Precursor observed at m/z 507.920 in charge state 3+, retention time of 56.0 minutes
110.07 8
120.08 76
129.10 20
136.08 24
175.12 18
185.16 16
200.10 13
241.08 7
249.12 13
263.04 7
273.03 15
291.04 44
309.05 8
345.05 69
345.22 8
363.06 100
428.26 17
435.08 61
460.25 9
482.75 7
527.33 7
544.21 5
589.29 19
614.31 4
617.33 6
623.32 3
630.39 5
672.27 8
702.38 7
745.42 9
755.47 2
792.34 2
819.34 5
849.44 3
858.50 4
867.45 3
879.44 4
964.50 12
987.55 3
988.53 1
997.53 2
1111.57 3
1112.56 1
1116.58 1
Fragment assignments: 630.39 -> y5, 745.42 -> y6, 858.50 -> y7, 987.55 -> y8, 1116.58 -> y9, 623.32 -> y10²⁺, 129.10 -> y1-H2O, 614.31 -> y10-H2O²⁺, 249.12 -> a2, 120.08 -> imm(F)
Proposed sequence: FEEEELDDVLRK (confidence 99%)
Chemical formula: C66H104N16O25
Monoisotopic mass: 1520.7359 Da
Share of listed intensity explained: 21%
Bond coverage: 6 of 11
From protein: Probable JmjC domain-containing histone demethylation protein 2C (Jmjd1c, Q69ZK6)
Location: 2177-2188
Observed mass: 1520.738 Da

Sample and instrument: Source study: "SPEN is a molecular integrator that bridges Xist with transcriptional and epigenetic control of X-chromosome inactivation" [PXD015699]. The biological material was derived from Mus musculus. Sample details: material: nuclear extract; extract: GFP-trap immunoprecipitate. The digesting enzyme was trypsin. Measured on Q Exactive HF-X (HCD).